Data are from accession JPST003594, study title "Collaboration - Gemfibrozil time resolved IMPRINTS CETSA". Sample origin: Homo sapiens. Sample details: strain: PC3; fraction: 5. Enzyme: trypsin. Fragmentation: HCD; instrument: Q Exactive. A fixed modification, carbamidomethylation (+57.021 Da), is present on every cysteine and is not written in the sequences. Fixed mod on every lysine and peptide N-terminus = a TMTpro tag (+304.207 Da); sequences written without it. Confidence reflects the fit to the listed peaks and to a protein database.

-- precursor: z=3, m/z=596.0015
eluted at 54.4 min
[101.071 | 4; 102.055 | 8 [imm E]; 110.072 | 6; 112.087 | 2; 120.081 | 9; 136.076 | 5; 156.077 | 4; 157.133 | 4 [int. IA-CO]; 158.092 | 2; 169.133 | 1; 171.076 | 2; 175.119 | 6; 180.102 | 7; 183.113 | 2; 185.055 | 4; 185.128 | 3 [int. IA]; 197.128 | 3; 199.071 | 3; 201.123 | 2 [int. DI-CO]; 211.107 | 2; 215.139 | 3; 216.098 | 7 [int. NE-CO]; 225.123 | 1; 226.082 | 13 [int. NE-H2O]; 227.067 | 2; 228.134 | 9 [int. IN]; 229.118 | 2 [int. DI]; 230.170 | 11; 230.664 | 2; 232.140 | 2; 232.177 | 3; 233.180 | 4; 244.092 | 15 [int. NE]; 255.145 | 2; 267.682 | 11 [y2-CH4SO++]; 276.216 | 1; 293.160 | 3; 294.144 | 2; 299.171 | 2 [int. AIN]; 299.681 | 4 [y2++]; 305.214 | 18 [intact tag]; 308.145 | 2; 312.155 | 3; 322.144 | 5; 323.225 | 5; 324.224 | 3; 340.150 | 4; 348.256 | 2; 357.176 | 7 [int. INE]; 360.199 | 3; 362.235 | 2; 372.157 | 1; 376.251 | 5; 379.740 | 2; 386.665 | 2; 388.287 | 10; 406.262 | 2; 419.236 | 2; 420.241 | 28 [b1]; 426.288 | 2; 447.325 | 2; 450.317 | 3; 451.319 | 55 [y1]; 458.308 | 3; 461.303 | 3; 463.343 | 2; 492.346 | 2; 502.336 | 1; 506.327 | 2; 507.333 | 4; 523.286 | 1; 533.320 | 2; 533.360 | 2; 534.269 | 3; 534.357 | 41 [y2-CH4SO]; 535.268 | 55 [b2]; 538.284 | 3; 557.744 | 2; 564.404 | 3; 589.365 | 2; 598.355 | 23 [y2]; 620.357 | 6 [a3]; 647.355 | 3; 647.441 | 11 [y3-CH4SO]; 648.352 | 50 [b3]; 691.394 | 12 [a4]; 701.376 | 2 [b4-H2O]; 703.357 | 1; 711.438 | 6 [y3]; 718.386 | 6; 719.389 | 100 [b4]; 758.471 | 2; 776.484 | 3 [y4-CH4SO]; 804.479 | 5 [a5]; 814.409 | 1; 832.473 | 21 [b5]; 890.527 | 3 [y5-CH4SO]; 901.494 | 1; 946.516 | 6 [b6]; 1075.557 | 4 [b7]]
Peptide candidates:
- N[+0.9840]DIAINELM[+15.9949]K, 99%
Modified residues: deamidation on N1 and oxidation on M9; Calculated mass: 1784.9839 Da; Explained intensity: 72%; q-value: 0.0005; Taxon: Homo sapiens; Neutral mass: 1784.983 Da